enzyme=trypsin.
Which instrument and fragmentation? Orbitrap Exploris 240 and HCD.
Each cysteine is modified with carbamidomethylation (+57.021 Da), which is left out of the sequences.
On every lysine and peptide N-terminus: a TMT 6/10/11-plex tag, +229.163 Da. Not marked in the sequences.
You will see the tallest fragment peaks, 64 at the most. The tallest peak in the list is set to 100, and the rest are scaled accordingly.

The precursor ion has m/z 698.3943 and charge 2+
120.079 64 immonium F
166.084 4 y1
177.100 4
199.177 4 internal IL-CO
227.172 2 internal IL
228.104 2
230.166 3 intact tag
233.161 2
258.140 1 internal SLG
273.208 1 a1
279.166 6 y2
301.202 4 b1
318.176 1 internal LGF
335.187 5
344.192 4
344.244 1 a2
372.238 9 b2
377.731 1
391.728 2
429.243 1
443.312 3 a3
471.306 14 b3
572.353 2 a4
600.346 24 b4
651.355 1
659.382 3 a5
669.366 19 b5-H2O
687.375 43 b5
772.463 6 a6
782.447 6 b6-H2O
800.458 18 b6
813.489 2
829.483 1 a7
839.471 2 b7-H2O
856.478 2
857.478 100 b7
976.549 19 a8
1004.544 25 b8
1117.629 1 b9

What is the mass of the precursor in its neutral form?
M = (m/z − 1.00728) × 2 = 1394.774 Da.

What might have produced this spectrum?
AAVESLGFILF
Match probability: 90%
Runners-up: none close

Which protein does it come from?
26S proteasome non-ATPase regulatory subunit 1 (Psmd1, Q3TXS7), residues 617 to 627.

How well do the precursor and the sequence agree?
The expected m/z is 698.4079, making the error -19.5 ppm.